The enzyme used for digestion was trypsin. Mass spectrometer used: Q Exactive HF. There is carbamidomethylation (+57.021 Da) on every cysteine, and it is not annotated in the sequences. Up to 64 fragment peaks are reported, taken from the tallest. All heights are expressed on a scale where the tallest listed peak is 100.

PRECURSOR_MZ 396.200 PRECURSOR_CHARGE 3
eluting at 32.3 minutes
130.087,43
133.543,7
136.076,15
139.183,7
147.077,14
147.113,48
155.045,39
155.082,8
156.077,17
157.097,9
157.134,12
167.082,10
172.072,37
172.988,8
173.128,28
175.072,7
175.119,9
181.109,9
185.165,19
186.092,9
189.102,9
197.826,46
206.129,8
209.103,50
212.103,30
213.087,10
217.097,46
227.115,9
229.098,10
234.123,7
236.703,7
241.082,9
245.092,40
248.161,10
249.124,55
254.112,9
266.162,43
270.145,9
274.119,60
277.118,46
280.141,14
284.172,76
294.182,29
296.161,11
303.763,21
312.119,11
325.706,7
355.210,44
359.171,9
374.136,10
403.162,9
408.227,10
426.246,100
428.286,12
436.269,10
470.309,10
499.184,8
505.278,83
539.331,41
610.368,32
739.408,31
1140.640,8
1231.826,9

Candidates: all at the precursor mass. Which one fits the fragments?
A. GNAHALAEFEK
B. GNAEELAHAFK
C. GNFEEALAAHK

Pick C, GNFEEALAAHK.

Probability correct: 99%
Peak identities: 130.087 [y1-NH3] | 147.113 [y1] | 155.045 [b2-NH3] | 172.072 [b2] | 266.162 [y2-H2O] | 280.141 [int AAH] | 284.172 [y2] | 355.210 [y3] | 426.246 [y4] | 539.331 [y5] | 610.368 [y6] | 739.408 [y7]